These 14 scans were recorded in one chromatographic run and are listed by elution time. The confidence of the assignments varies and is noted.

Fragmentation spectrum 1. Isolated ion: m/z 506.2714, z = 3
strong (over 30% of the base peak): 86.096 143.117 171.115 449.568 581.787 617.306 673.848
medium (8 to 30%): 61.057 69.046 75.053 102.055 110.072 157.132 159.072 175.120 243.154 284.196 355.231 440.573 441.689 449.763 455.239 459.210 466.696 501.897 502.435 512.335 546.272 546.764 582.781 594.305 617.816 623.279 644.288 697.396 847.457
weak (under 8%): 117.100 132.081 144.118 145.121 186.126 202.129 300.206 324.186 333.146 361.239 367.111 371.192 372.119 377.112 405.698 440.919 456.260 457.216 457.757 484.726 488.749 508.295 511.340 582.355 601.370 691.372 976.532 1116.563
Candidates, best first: {"GILAADES(fo)TGTIGKR": 0.50, "GILAADEST(fo)GTIGKR": 0.15, "GILAADESTGT(fo)IGKR": 0.15, "none of these": 0.20}
The fragments leave the site open.
Fragment ions under the best match: 86.096 immonium L/I, 102.055 immonium E, 143.117 a2, 144.118 a2 isotope, 171.115 b2, 175.120 y1, 284.196 b3, 355.231 b4, 371.192 internal LAAD, 449.568 y13^3, 488.749 y9^2, 546.272 y10^2, 581.787 y11^2, 617.306 y12^2, 673.848 y13^2, 847.457 y8

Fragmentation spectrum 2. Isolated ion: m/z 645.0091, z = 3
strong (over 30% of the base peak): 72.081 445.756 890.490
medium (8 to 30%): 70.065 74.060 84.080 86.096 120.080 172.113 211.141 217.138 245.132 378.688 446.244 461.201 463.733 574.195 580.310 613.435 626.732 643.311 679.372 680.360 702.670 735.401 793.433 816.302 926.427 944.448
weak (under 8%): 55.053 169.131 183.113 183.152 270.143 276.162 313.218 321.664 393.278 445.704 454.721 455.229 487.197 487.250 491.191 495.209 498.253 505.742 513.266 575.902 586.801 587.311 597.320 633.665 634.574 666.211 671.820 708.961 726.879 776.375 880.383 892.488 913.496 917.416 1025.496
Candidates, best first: {"MISNPVNSTVPIASEVFK": 0.80, "none of these": 0.20}
Fragment ions: 70.065 immonium P, 72.081 immonium V, 74.060 y1^2, 84.080 immonium K-NH3, 86.096 immonium L/I, 120.080 immonium F, 217.138 a2, 245.132 b2, 445.756 y8^2, 498.253 internal PIASE, 580.310 y11-H2O^2, 597.320 internal PIASEV, 680.360 y6, 735.401 y14-H2O^2, 793.433 y7, 890.490 y8, 892.488 y17-H2O^2, 926.427 b9-H2O, 944.448 b9, 1025.496 b10-H2O

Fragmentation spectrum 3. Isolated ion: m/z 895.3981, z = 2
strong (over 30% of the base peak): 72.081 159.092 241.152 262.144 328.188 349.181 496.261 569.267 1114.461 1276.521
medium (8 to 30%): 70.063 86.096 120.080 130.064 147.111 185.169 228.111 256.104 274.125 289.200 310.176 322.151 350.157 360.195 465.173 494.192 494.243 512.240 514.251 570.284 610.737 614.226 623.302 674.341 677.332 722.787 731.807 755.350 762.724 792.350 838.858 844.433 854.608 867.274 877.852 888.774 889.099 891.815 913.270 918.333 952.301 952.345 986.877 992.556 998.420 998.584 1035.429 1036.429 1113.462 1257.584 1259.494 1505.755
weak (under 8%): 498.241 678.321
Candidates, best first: {"(fo)-LVSWYDNEWGYSSR": 0.90}
Fragment ions: 72.081 immonium V, 86.096 immonium L/I, 159.092 immonium W, 241.152 b2, 310.176 b3-H2O, 328.188 b3, 349.181 y3, 465.173 internal WYD, 494.243 y4-H2O, 496.261 b4-H2O, 512.240 y4, 569.267 y5, 677.332 b5, 722.787 y11-H2O^2, 731.807 y11^2, 755.350 y6, 792.350 b6, 998.420 y8, 1035.429 b8, 1113.462 y9, 1114.461 y9 isotope, 1259.494 y10-NH3, 1276.521 y10

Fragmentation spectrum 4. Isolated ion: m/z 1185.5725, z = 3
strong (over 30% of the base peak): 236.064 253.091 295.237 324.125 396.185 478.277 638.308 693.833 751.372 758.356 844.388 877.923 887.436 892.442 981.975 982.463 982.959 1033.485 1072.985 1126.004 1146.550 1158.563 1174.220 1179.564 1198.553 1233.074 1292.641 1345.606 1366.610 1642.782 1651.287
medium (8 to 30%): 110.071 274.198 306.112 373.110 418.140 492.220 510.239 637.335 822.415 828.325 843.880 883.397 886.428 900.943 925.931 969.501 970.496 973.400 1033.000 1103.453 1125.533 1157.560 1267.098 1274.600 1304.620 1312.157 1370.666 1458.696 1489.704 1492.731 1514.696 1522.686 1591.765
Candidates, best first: {"DHASVQINVGHLDEN(deam)GIYTGQFSTFALC(cam)GFVR as its M+1 isotope": 0.80, "DHASVQINVGHLDENGIYTGQFSTFALC(cam)GFVR as its M+2 isotope": 0.05}
Deamidation and a 13C precursor both add about 1 Da.
Source protein: 40S ribosomal protein S21 (L484_023537, W9R6P8)
Fragment ions under the best match: 110.071 immonium H, 253.091 b2, 324.125 b3, 478.277 y4, 492.220 b5-H2O, 510.239 b5, 638.308 y5, 693.833 b13^2, 751.372 b7, 758.356 b14^2, 822.415 y7, 844.388 b16^2, 900.943 b17^2, 969.501 y8, 970.496 y8 isotope, 982.463 b18^2, 982.959 b18^2 isotope, 1033.000 b19^2, 1125.533 b21^2, 1157.560 y10, 1158.563 b11, 1179.564 precursor-NH3^3, 1198.553 y21^2, 1267.098 y22^2, 1304.620 y11, 1366.610 b25^2, 1458.696 b27^2, 1489.704 y13, 1642.782 y30-NH3^2, 1651.287 y30^2

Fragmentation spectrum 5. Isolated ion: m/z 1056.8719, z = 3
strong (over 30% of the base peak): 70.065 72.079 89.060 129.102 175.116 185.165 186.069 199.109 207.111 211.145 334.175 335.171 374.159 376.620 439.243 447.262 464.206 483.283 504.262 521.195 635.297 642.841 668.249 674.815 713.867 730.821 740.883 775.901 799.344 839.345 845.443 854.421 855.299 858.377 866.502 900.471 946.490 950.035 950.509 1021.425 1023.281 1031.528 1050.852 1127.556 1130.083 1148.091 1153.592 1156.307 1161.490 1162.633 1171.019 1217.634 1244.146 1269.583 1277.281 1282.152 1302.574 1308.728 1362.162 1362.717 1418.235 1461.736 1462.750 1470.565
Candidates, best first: {"YAVIC(cam)QENGLVPIVEPEILVDGPHDIEK plus a sodium ion in place of a proton (+21.982 Da), site not determined": 0.40, "none of these": 0.60}
Fragment ions: 70.065 immonium P, 72.079 immonium V, 129.102 y1-H2O, 207.111 a2, 334.175 b3, 447.262 b4, 504.262 y4, 845.443 y15^2, 950.509 y17^2, 1050.852 precursor-H2O^3, 1217.634 y22^2, 1269.583 b11, 1418.235 y25^2, 1461.736 y13, 1462.750 y13 isotope

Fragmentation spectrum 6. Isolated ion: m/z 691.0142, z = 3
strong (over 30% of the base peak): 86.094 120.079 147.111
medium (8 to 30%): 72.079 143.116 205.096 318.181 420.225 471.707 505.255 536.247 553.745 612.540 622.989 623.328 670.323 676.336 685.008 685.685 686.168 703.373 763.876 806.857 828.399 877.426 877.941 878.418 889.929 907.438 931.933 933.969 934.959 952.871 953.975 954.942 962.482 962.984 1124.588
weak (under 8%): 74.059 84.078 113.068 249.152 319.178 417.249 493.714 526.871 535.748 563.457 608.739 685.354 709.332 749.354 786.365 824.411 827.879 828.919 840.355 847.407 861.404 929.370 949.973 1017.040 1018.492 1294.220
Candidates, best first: {"FGIVEGLMTTVHSITATQK plus a calcium ion in place of two protons (+37.947 Da), site not determined": 0.35, "none of these": 0.65}
Fragment ions: 72.079 immonium V, 74.059 y1^2, 86.094 immonium L/I, 120.079 immonium F, 147.111 y1, 205.096 b2, 318.181 b3, 417.249 b4, 685.008 precursor-H2O^3, 827.879 y15^2, 877.426 y16^2, 889.929 b17-H2O^2, 933.969 y17^2, 953.975 y18-NH3^2, 962.482 y18^2, 962.984 y18^2 isotope

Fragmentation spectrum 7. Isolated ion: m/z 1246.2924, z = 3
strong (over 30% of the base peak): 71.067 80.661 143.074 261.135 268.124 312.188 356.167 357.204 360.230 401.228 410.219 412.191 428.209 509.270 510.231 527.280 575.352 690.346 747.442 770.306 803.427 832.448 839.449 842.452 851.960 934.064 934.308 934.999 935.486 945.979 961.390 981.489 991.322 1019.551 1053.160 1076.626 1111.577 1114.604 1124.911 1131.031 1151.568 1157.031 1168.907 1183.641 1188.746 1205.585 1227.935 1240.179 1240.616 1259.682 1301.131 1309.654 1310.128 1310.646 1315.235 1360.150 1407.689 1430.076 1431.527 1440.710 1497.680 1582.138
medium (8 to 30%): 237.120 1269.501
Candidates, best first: {"GSITSVQAIYVPADDLTDPAPATTFAHLDATTVLSR, carrying a sodium ion in place of a proton (+21.982 Da) at an undetermined site": 0.40, "none of these": 0.60}
Fragment ions: 428.209 b5-H2O, 527.280 b6-H2O, 575.352 y5, 747.442 y7, 839.449 b9-H2O, 842.452 y16-NH3^2, 934.999 y18^2, 1183.641 y11, 1240.616 precursor-NH3^3, 1301.131 y25-NH3^2, 1309.654 y25^2, 1440.710 y27^2

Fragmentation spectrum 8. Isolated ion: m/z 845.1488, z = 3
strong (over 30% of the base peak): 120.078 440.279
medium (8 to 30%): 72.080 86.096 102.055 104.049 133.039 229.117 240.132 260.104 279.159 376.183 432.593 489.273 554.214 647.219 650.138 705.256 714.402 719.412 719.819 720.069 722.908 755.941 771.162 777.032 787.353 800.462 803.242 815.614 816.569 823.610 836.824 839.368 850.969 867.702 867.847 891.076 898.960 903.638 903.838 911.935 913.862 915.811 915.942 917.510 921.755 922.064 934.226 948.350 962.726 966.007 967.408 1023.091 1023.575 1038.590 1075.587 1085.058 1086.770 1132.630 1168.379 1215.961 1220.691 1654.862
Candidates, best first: no peptide assigned

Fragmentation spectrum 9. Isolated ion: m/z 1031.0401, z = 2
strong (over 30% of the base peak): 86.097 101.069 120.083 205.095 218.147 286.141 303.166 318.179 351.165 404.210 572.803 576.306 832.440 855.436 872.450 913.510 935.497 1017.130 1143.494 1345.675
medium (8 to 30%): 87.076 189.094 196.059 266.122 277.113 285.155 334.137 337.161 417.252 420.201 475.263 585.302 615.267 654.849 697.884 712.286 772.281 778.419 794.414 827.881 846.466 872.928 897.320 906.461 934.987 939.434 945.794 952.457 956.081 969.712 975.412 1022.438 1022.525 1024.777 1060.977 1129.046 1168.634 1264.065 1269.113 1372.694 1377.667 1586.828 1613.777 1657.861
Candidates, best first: {"FGIVEGLMTTVHSITATQK(fo)": 0.40, "none of these": 0.60}
Fragment ions: 86.097 immonium L/I, 120.083 immonium F, 205.095 b2, 285.155 y2-H2O, 286.141 y2-NH3, 303.166 y2, 318.179 b3, 404.210 y3, 417.252 b4, 576.306 y5, 585.302 b6-H2O, 872.450 y16^2, 934.987 b18-H2O^2, 1022.525 precursor-NH3^2, 1345.675 y12, 1372.694 b13, 1586.828 b15, 1657.861 b16

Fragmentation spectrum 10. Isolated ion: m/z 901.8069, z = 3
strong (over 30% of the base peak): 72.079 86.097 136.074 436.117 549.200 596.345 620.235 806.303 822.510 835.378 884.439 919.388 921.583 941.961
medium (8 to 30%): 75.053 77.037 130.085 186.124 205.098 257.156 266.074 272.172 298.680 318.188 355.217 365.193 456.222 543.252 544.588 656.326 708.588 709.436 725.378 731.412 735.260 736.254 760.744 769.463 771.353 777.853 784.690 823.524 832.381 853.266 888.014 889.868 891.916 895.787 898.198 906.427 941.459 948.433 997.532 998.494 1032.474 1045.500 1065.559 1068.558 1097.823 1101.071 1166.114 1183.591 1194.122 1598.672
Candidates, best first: {"GFLGQAQLEDALTGMDLVIIPAGVPR plus a sodium ion in place of a proton (+21.982 Da), site not determined": 0.40, "none of these": 0.60}
Fragment ions: 72.079 immonium V, 86.097 immonium L/I, 186.124 y3^2, 205.098 b2, 272.172 y2, 298.680 y6^2, 355.217 y7^2, 596.345 y6, 709.436 y7, 822.510 y8, 895.787 precursor-H2O^3, 921.583 y9, 948.433 b9-H2O, 1065.559 y20^2, 1101.071 y21^2

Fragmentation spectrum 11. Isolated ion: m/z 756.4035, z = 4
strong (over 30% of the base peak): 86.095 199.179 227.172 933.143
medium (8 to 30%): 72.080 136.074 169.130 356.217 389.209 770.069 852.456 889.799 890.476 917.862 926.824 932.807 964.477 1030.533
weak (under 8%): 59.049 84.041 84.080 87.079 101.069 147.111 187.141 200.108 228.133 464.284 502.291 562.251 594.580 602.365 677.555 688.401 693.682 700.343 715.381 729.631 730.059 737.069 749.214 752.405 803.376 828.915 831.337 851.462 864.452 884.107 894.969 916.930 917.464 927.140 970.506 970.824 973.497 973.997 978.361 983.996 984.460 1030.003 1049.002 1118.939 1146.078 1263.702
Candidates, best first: {"LLEPVYLVEIQAPEQALGGIYSVLNQK with a potassium ion in place of a proton (+37.956 Da); the site is not settled": 0.40, "none of these": 0.60}
Fragment ions: 72.080 immonium V, 84.080 immonium K-NH3, 86.095 immonium L/I, 101.069 immonium Q, 136.074 immonium Y, 147.111 y1, 199.179 a2, 227.172 b2, 228.133 internal LN, 356.217 b3, 389.209 y3, 502.291 y4, 688.401 y6, 851.462 y7, 983.996 y18^2, 1146.078 y21-NH3^2

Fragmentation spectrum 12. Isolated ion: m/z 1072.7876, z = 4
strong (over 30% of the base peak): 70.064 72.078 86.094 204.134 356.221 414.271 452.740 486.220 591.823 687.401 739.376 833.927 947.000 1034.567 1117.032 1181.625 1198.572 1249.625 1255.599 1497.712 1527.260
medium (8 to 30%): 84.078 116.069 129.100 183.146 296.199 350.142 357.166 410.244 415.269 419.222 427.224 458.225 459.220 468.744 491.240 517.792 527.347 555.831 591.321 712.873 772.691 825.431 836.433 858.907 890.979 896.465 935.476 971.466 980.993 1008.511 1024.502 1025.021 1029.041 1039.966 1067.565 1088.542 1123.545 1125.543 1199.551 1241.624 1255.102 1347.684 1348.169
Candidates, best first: {"AAIRDPDPVVFLENELLYGESFPVSAEALDSSFC(cam)LPIGK plus a sodium ion in place of a proton (+21.982 Da), site not determined": 0.40, "none of these": 0.60}
Fragment ions: 70.064 immonium P, 86.094 immonium L/I, 204.134 y2, 296.199 internal PVV, 356.221 internal ELL, 414.271 y4, 452.740 y8-NH3^2, 486.220 internal LENE, 517.792 b10^2, 527.347 y5, 591.321 b11^2, 591.823 b11^2 isotope, 739.376 b7, 833.927 b15^2, 836.433 b8, 935.476 b9, 947.000 b17^2, 1008.511 y9, 1034.567 b10, 1117.032 y21^2, 1123.545 y10, 1181.625 b11, 1198.572 y22^2, 1249.625 b22^2, 1255.102 y23^2, 1255.599 y23^2 isotope, 1347.684 b24^2, 1497.712 y27^2

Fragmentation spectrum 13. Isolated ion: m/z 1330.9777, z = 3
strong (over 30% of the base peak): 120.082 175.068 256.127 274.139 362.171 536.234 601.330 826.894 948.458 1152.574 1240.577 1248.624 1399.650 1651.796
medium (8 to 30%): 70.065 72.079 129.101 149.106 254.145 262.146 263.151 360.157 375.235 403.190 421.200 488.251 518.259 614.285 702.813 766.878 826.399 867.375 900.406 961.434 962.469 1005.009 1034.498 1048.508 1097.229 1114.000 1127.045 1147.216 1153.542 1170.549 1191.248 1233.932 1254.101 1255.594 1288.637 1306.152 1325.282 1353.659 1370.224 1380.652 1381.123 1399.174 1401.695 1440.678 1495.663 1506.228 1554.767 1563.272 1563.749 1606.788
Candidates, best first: {"SSAFDPFS(fo)LDVWDPFKDIPFPNSLSSSGSSFPELSR": 0.10, "S(fo)SAFDPFSLDVWDPFKDIPFPNSLSSSGSSFPELSR": 0.05, "SS(fo)AFDPFSLDVWDPFKDIPFPNSLSSSGSSFPELSR": 0.05, "none of these": 0.80}
The fragments leave the site open.
Fragment ions under the best match: 70.065 immonium P, 72.079 immonium V, 120.082 immonium F, 175.068 b2, 262.146 y2, 360.157 internal FDP, 375.235 y3, 488.251 internal DPFK, 601.330 y5, 826.399 y16^2, 826.894 y16^2 isotope, 948.458 y18^2, 962.469 y9-NH3, 1005.009 y19^2, 1048.508 y10-H2O, 1153.542 y11, 1170.549 b20^2, 1240.577 y12, 1248.624 y23^2, 1306.152 y24^2, 1325.282 precursor-NH3^3, 1353.659 y13, 1399.174 y25^2, 1440.678 y14, 1495.663 b13, 1506.228 y27^2, 1554.767 y15, 1651.796 y16

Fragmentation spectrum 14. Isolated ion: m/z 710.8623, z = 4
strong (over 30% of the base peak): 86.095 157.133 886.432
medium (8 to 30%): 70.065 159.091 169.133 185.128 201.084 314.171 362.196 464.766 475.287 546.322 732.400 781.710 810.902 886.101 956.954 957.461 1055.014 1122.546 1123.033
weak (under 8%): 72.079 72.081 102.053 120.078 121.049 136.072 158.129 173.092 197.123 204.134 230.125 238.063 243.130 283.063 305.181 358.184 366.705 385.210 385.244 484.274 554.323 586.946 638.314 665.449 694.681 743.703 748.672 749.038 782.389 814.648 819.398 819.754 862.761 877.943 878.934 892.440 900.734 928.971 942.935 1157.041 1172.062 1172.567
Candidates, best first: {"AIAELVSDWTNVVLAYEPVWAIGTGK plus a calcium ion in place of two protons (+37.947 Da), site not determined": 0.40, "none of these": 0.60}
Fragment ions: 70.065 immonium P, 72.081 immonium V, 86.095 immonium L/I, 157.133 a2, 159.091 immonium W, 173.092 y4-NH3^2, 185.128 b2, 204.134 y2, 305.181 y3, 314.171 internal IAE, 366.705 y7^2, 385.210 b4, 464.766 y9^2, 475.287 y5, 546.322 y6, 732.400 y7, 877.943 y16^2, 1122.546 y20^2, 1172.062 y21^2, 1172.567 y21^2 isotope

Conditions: Organism: Morus alba. The protein sample was treated with trypsin for digestion. Mass spectrometer: 6550 iFunnel Q-TOF LC/MS. Fragmentation method: CID.